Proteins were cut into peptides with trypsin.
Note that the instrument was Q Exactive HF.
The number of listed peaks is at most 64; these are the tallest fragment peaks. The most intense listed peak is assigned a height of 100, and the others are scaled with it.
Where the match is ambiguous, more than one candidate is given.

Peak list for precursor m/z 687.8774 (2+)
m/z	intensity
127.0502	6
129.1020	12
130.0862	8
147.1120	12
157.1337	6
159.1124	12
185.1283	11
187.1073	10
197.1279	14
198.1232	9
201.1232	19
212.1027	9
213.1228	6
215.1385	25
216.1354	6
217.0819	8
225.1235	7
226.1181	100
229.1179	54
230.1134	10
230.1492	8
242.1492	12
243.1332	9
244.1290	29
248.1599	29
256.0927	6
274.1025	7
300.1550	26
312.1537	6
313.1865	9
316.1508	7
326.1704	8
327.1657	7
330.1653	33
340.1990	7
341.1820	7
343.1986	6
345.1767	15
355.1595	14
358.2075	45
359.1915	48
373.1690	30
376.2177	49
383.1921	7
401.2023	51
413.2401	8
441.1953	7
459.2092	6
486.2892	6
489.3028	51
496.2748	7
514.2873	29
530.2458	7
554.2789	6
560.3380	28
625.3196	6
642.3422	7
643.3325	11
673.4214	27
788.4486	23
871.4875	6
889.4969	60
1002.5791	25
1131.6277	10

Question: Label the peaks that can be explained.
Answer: b2-H2O+ at 127.0502, y1-H2O+ at 129.1020, y1-NH3+ at 130.0862, y1+ at 147.1120, int. LA-CO at 157.1337, int. SV-CO at 159.1124, int. LA at 185.1283, int. SV at 187.1073, int. IT-H2O at 197.1279, int. VE-CO at 201.1232, int. QT-H2O at 212.1027, int. IT at 215.1385, a3+ at 216.1354, int. TD at 217.0819, int. EI-H2O at 225.1235, b3-H2O+ at 226.1181, int. VE at 229.1179, int. QT at 230.1134, y2-H2O+ at 230.1492, int. IQ at 242.1492, int. EI at 243.1332, b3+ at 244.1290, y2+ at 248.1599, int. DLA at 300.1550, int. ITD-H2O at 312.1537, int. AIQ at 313.1865, int. SVE at 316.1508, int. ITD at 330.1653, int. IQT at 343.1986, a4+ at 345.1767, b4-H2O+ at 355.1595, y3-H2O+ at 358.2075, y3-NH3+ at 359.1915, b4+ at 373.1690, y3+ at 376.2177, int. TDLA at 401.2023, int. DLAI at 413.2401, int. EITD at 459.2092, y4+ at 489.3028, y5+ at 560.3380, y6+ at 673.4214, y7+ at 788.4486, y8-H2O+ at 871.4875, y8+ at 889.4969, y9+ at 1002.5791, y10+ at 1131.6277

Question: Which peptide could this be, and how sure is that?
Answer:
1) GSVEITDLAIQTK: 99%

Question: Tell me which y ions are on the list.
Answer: y1, y2, y3, y4, y5, y6, y7, y8, y9 and y10.

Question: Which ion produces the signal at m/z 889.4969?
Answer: m/z 889.4969 is due to y8+, that is, the last 8 residues (TDLAIQTK), charge 1+.

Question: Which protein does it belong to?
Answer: Glucan 1,3-beta-glucosidase (IFM53868_00110, A0ABQ0ZZ86, Aspergillus udagawae), residues 679 to 691; number of other genes with the same peptide: 4.